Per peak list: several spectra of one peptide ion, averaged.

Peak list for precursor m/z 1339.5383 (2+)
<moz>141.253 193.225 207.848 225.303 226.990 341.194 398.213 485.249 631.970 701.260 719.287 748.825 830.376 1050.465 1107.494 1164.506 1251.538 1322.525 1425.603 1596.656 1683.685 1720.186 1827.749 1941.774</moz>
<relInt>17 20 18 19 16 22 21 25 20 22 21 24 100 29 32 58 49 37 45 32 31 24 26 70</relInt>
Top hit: GSSGGGGGGYGGGSSGGGSSSGGGYGGGSSSGGHK (confidence 90%)
Modifications: none
Elemental formula: C102H152N38O48
Share of listed intensity explained: 72%
Bond coverage: 13 of 34
Peak labels:
341.194	y3
398.213	y4
485.249	y5
830.376	y10
1050.465	y12
1107.494	y13
1164.506	y14
1251.538	y15
1425.603	y17
1596.656	y20
1683.685	y21
1827.749	y23
1941.774	y25
719.287	b10-H2O

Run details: The sample analysed here came from Homo sapiens. For these spectra the fragmentation method was HCD.